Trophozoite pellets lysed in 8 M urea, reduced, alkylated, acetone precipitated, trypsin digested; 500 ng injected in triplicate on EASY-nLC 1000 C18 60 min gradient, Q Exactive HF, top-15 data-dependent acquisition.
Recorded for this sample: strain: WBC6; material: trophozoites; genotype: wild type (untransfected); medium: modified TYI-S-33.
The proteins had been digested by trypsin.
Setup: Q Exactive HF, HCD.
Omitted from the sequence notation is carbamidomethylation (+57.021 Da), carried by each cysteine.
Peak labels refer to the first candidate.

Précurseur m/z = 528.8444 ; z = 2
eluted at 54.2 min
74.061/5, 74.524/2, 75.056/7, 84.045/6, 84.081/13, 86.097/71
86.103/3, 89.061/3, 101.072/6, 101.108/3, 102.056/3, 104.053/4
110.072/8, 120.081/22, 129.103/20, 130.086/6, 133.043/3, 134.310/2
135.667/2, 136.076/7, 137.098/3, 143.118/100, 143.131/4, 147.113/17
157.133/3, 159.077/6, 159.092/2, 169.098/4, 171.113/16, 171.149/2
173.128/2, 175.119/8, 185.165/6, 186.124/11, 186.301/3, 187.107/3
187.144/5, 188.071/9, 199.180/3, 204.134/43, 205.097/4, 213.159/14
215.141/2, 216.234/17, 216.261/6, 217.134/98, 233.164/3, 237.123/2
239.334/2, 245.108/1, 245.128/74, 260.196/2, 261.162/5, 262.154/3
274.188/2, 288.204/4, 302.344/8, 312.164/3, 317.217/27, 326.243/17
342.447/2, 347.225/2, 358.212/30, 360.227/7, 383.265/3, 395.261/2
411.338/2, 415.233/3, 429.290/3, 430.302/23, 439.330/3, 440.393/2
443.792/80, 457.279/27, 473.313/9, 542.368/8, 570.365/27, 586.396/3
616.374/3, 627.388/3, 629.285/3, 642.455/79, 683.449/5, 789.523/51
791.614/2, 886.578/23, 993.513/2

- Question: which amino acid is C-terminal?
  That is lysine (K).

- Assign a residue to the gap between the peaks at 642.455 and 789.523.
  The match is phenylalanine (F): gap 147.068, residue mass 147.068.

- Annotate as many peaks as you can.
  147.113 y1, 204.134 y2, 317.217 y3, 430.302 y4, 642.455 y6, 789.523 y7, 395.261 y7 2+, 886.578 y8, 443.792 y8 2+, 171.113 b2, 415.233 b4, 627.388 b6, 129.103 y1-H2O, 130.086 y1-NH3, 186.124 y2-H2O, 187.107 y2-NH3, 143.118 a2, 185.165 internal IV-CO, 213.159 internal IV, 217.134 internal PF-CO, 233.164 internal FI-CO, 245.128 internal PF, 261.162 internal FI, 326.243 internal IVL, 358.212 internal IPF, 360.227 internal FIV, 383.265 internal VLIG, 439.330 internal IVLI, 457.279 internal PFIV, 473.313 internal FIVL, 570.365 internal PFIVL, 683.449 internal PFIVLI, 84.081 imm K-NH3, 86.097 imm L/I, 101.108 imm K, 120.081 imm F

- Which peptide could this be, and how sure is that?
  GIPFIVLIGK 99%

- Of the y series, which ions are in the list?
  y1, y2, y3, y4, y6, y7 and y8.

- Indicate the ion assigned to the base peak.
  The peak at m/z 143.118 is a2: the first 2 residues (GI), charge 1+, minus CO.